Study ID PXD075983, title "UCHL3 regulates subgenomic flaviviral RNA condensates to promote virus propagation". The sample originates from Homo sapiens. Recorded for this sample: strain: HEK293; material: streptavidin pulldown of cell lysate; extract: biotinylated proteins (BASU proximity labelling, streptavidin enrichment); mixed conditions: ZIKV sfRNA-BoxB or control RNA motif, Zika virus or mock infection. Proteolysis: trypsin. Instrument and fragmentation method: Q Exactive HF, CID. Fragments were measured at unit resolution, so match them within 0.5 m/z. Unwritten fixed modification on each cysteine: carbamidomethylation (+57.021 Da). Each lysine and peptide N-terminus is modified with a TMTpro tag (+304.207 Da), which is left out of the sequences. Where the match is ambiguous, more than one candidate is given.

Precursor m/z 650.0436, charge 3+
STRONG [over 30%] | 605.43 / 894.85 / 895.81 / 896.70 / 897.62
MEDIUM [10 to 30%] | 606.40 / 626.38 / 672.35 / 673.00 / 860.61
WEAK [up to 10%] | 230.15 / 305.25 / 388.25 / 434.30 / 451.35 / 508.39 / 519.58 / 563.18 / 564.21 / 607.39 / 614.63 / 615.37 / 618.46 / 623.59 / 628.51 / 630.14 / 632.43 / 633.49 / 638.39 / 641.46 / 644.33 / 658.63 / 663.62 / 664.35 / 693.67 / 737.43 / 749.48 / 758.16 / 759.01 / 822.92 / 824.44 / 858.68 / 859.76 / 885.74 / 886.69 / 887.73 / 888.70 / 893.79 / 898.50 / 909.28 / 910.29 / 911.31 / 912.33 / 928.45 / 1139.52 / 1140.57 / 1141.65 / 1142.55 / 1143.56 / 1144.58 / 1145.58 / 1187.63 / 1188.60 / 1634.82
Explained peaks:
451.35 y1
508.39 y2
605.43 y3
519.58 y4^2
693.67 y8^2
758.16 y9^2
737.43 b4
824.44 b5
672.35 b7^2
632.43 b3-18
563.18 y5^2 or b2
633.49 b3-18+i
Likeliest peptide: EESSSSKPGK
Probability: 0.99
PTMs: only the fixed ones
Formula: C65[13C]21H145N15[15N]6O28
Neutral mass: 1947.109 Da